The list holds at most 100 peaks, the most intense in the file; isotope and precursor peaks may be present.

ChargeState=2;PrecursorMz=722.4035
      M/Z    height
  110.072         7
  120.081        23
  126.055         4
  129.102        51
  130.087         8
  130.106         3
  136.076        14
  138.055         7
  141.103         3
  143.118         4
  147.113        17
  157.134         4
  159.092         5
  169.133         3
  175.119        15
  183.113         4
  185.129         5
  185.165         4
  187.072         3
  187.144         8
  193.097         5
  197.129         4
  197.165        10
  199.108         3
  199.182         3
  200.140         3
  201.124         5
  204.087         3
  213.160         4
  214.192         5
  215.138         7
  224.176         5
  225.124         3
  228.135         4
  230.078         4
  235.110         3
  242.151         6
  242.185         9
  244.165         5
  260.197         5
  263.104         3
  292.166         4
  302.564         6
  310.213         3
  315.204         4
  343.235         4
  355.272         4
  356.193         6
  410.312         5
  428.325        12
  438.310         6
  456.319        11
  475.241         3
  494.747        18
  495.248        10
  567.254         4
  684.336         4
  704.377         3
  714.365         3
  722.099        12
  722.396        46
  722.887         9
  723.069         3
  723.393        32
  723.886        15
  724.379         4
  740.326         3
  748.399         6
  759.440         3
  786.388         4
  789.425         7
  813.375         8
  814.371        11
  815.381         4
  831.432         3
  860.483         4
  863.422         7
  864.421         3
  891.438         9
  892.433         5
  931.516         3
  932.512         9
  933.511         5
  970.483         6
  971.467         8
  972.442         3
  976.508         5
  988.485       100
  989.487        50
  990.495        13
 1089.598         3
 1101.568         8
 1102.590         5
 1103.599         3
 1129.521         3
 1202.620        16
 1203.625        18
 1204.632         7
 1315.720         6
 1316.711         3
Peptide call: KLTIPPNLGYGDR
Est. probability: 99%
Calculated monoisotopic mass: 1442.7882 Da; Error: +3.0 ppm; Matched intensity: 40%; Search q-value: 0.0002; Source protein: peptidylprolyl isomerase (GEV33_013097, A0A8J6L2Y3); Protein positions: 354-366; Species: Tenebrio molitor; Neutral mass: 1442.792 Da; Order not shown by the fragments: K1-L2, P6-L8, G9-D12
Assignments: 136.076 = imm(Y), 175.119 = y1+, 214.192 = a2+, 224.176 = b2-H2O+, 242.185 = b2+, 343.235 = b3+, 428.325 = a4+, 438.310 = b4-H2O+, 456.319 = b4+, 494.747 = y9++, 495.248 = y9++ 13C, 567.254 = y5+, 891.438 = y8+, 970.483 = y9-H2O+, 971.467 = y9-NH3+, 988.485 = y9+, 989.487 = y9+ 13C, 990.495 = y9+ 13C2, 1101.568 = y10+, 1202.620 = y11+, 1203.625 = y11+ 13C, 1204.632 = y11+ 13C2

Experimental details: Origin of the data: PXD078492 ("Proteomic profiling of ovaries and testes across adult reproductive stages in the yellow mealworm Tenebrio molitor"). The biological source of the sample is Tenebrio molitor. Proteins were cut into peptides with trypsin. Instrument used: Q Exactive HF. Fragmentation used: HCD.